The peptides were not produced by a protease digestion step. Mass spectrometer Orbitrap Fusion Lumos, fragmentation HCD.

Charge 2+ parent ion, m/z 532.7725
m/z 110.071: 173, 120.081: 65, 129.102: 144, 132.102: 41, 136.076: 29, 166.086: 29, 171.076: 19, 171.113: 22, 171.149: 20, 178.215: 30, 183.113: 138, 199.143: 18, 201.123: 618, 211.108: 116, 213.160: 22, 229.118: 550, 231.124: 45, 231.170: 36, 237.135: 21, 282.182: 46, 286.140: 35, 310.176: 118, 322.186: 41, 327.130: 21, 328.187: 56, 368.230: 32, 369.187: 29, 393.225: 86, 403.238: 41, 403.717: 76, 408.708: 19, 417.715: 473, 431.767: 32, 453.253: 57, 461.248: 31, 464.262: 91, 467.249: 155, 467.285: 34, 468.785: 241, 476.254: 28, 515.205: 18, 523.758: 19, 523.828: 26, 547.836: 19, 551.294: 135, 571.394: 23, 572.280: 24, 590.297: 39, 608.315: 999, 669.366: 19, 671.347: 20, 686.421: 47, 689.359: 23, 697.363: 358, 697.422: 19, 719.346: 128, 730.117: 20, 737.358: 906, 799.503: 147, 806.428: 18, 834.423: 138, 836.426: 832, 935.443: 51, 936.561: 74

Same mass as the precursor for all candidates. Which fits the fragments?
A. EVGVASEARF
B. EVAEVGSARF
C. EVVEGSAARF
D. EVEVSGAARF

C, sequence EVVEGSAARF. b and y ions that find a matching peak: 6 for A, 5 for B, 10 for C and 7 for D.

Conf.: near certain, 99%
Fragment assignments: 166.086 [y1]; 322.186 [y2]; 393.225 [y3]; 464.262 [y4]; 551.294 [y5]; 608.315 [y6]; 737.358 [y7]; 836.426 [y8]; 229.118 [b2]; 328.187 [b3]; 719.346 [y7-H2O]; 211.108 [b2-H2O]; 310.176 [b3-H2O]; 201.123 [a2]; 171.149 [internal VV-CO]; 199.143 [internal VV]; 286.140 [internal VEG]; 120.081 [imm F]